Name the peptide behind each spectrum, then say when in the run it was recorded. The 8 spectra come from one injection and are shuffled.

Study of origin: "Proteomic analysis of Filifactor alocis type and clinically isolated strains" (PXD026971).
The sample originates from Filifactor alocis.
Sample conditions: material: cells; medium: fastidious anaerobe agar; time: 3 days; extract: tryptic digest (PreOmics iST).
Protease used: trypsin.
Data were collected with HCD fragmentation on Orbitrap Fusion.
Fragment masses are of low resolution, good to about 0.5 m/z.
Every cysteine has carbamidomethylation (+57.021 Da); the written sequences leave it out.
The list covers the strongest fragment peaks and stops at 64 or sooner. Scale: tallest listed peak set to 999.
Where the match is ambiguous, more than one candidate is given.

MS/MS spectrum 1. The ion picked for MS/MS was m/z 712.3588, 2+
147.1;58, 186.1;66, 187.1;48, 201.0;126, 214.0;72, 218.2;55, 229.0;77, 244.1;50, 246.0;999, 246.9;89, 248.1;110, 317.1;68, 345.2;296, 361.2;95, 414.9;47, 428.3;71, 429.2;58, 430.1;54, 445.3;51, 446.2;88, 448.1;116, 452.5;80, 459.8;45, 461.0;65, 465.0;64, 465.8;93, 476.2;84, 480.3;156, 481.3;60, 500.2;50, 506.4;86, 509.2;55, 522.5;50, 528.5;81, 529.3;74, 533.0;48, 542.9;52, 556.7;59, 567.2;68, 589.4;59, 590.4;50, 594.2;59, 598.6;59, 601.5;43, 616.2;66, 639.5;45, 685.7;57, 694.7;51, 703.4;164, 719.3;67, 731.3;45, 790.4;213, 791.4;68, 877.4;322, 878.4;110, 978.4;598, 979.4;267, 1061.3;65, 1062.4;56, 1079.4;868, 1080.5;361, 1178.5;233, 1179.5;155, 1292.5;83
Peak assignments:
mz,ion
147.1,y1
218.2,a2
229.0,b2-17
246.0,b2
248.1,y2
317.1,a3
345.2,b3
361.2,y3
428.3,b4-18
446.2,b4
476.2,y4
589.4,y5
616.2,b6-18
790.4,y7
791.4,y7 M+1
877.4,y8
878.4,y8 M+1
978.4,y9
979.4,y9 M+1
1079.4,y10
1080.5,y10 M+1
1178.5,y11
1179.5,y11 M+1
1292.5,y12
Ranking:
#1 MNVTTSSNLDITK: confident
tR = 53.4 min

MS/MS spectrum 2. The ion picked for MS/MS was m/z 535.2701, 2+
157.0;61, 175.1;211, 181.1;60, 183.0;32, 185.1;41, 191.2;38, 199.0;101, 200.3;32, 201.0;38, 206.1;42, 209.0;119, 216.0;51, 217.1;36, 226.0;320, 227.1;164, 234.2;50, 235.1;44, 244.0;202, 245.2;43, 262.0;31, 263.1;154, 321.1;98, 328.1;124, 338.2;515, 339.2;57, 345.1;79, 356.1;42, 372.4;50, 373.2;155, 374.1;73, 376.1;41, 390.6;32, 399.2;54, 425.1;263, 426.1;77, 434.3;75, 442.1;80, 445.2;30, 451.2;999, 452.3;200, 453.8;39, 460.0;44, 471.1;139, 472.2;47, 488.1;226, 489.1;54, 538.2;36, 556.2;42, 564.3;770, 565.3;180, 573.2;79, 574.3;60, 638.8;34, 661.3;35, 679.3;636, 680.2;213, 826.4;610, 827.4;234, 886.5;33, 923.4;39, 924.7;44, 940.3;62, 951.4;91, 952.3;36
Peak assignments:
mz,ion
157.0,y1-18
175.1,y1
216.0,a2
226.0,b2-18
244.0,b2
321.1,y2-17
338.2,y2
373.2,b3-18
434.3,y3-17
451.2,y3
452.3,y3 M+1
471.1,y7(2+)
488.1,b4-18
564.3,y4
565.3,y4 M+1
661.3,y5-18
679.3,y5
680.2,y5 M+1
826.4,y6
827.4,y6 M+1
923.4,y7-17
Ranking:
#1 ENFDILYR: confident
tR = 68.7 min

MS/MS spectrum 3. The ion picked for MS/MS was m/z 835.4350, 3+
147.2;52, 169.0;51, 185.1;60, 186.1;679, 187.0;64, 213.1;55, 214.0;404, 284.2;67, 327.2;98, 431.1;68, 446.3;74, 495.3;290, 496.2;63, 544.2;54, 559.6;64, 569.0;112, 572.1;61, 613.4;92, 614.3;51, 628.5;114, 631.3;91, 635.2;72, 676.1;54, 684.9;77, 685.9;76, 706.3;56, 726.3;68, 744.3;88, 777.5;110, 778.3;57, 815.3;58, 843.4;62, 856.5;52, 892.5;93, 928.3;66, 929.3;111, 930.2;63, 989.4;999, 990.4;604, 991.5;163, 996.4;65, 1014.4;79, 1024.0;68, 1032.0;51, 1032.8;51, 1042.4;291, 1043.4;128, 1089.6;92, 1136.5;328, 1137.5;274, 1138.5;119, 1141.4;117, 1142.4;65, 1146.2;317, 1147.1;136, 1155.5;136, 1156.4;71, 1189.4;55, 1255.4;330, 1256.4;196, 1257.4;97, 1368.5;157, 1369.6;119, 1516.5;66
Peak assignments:
mz,ion
186.1,a2
214.0,b2
327.2,b3
446.3,y4
495.3,y9(2+)
569.0,y10(2+)
628.5,b12(2+)
684.9,b13(2+)
706.3,y6
777.5,y7
778.3,y7 M+1
892.5,y8
989.4,y9
990.4,y9 M+1
996.4,y18(2+)
1032.0,y19(2+)
1089.6,y20(2+)
1136.5,y10
1137.5,y10 M+1
1141.4,b11
1142.4,b11 M+1
1146.2,y21(2+)
1255.4,b12
1256.4,b12 M+1
1368.5,b13
1369.6,b13 M+1
Ranking:
#1 NVIDAGHFGTENIFPDAFLSLVK: confident
tR = 104.9 min

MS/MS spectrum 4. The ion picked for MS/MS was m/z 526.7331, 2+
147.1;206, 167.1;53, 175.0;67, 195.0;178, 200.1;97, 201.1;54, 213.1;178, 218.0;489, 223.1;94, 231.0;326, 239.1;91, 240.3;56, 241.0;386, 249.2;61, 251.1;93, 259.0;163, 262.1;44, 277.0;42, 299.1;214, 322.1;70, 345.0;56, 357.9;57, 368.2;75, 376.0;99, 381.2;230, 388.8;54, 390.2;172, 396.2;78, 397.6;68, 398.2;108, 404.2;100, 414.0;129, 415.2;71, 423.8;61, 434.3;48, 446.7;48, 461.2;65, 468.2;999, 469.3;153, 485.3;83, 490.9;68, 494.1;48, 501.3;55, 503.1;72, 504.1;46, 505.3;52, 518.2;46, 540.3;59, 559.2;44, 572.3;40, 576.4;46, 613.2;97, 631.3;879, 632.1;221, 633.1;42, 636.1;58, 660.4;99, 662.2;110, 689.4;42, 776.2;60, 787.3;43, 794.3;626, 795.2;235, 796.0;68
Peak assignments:
mz,ion
147.1,y1
200.1,y2-18
218.0,y2
231.0,a2
241.0,b2-18
259.0,b2
381.2,y3
398.2,y6(2+)
404.2,b3-18
468.2,y4
469.3,y4 M+1
613.2,y5-18
631.3,y5
632.1,y5 M+1
776.2,y6-18
794.3,y6
795.2,y6 M+1
Ranking:
#1 EEYYSYAK: confident
tR = 38.3 min

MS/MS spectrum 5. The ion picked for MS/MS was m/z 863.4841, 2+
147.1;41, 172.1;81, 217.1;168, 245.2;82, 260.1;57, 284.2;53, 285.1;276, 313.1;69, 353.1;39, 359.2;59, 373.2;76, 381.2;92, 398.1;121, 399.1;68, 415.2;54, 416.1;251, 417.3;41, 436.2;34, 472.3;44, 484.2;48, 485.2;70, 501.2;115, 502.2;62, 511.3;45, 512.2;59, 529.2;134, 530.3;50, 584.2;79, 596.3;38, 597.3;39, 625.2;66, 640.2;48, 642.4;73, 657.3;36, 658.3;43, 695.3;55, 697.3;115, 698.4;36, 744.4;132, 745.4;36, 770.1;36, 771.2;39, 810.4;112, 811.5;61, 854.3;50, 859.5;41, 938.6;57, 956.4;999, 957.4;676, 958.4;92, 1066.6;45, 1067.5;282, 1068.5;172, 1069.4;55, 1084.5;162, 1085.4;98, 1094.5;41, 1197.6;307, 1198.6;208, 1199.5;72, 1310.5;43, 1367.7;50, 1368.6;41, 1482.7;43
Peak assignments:
mz,ion
147.1,y1
217.1,a2
245.2,b2
260.1,y2
359.2,b3
373.2,y3
398.1,b4-18
416.1,b4
417.3,b4 M+1
472.3,y4
501.2,a5
511.3,b5-18
512.2,b5-17
529.2,b5
530.3,b5 M+1
625.2,b6-17
640.2,y6-17
642.4,b6
657.3,y6
744.4,y7
745.4,y7 M+1
859.5,y8
938.6,y9-18
956.4,y9
957.4,y9 M+1
1066.6,y10-18
1067.5,y10-17
1068.5,y10-17 M+1
1084.5,y10
1085.4,y10 M+1
1197.6,y11
1198.6,y11 M+1
1367.7,y13
1368.6,y13 M+1
Ranking:
#1 MINGLLQPDSGQVLIK: confident
tR = 79.7 min

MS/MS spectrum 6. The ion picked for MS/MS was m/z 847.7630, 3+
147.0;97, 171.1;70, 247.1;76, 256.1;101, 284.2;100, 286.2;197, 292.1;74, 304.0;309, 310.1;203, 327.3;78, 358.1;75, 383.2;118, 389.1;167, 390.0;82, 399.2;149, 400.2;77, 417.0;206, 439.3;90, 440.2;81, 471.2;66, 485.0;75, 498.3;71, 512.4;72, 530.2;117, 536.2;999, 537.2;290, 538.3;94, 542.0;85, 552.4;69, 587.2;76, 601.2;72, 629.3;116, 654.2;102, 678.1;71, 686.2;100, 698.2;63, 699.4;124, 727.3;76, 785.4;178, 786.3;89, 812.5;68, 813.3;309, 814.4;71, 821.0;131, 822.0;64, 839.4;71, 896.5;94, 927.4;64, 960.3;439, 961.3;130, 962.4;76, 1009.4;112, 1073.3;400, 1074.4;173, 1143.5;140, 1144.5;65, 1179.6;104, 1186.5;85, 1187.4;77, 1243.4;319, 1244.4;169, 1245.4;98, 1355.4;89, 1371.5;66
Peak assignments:
mz,ion
147.0,y1
247.1,b2
292.1,y2-18
304.0,b3
310.1,y2
389.1,a4
399.2,b4-18
417.0,b4
439.3,y3
530.2,b5
536.2,y4
537.2,y4 M+1
629.3,b6
686.2,b7 or y11(2+)
699.4,y5
785.4,b8
786.3,b8 M+1
813.3,y6
814.4,y6 M+1
960.3,y7
961.3,y7 M+1
1073.3,y8
1074.4,y8 M+1
1186.5,y9
1187.4,y9 M+1
1243.4,y10
1244.4,y10 M+1
1371.5,y11
Ranking:
#1 MDGLLVGVVANTQGLLM[Oxidation]NYPEYK: confident
tR = 103.7 min

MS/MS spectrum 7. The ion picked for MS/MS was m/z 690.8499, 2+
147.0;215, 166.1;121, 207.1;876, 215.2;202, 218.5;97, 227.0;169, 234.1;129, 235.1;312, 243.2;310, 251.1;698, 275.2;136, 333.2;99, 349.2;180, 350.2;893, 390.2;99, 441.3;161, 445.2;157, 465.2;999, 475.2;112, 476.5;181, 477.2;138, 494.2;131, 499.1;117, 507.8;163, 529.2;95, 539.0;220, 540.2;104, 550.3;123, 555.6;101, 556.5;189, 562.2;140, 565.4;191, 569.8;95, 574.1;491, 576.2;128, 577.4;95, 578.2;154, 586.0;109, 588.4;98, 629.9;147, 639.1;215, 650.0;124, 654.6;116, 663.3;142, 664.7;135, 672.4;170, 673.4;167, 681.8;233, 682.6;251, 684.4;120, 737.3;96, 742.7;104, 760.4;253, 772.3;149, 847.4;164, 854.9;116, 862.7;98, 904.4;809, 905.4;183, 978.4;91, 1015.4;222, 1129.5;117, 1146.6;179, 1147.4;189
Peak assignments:
mz,ion
147.0,y1
207.1,a2
235.1,b2
275.2,y2
349.2,b3
445.2,y4
477.2,b4
574.1,y5 or y10(2+)
681.8,precursor-18(2+)
760.4,y6
847.4,y7
904.4,y8
905.4,y8 M+1
1129.5,y10-17
1146.6,y10
Ranking:
#1 SFNQGSWEGLKK: confident
tR = 44.5 min

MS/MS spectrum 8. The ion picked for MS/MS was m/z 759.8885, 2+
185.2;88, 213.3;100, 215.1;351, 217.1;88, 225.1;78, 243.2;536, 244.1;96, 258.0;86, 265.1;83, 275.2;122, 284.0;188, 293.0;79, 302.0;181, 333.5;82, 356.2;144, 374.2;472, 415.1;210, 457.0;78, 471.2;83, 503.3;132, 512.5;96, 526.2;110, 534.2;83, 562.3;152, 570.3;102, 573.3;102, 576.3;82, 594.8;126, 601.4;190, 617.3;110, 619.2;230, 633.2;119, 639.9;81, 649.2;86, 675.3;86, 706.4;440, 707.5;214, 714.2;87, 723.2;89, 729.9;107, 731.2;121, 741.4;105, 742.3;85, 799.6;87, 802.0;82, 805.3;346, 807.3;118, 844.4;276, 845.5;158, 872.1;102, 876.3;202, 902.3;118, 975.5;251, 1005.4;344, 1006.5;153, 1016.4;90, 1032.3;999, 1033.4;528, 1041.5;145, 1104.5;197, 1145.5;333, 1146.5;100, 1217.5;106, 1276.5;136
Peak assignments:
mz,ion
215.1,a2
225.1,b2-18
243.2,b2
275.2,y2
356.2,b3-18
374.2,y3
503.3,y4
526.2,b5-18
573.3,y10(2+)
617.3,y5
675.3,b6
844.4,y7
845.5,y7 M+1
975.5,y8
1016.4,b9
1032.3,y9
1033.4,y9 M+1
1145.5,y10
1146.5,y10 M+1
1276.5,y11
Ranking:
#1 EIMLGMNINEVQK: confident
tR = 74.0 min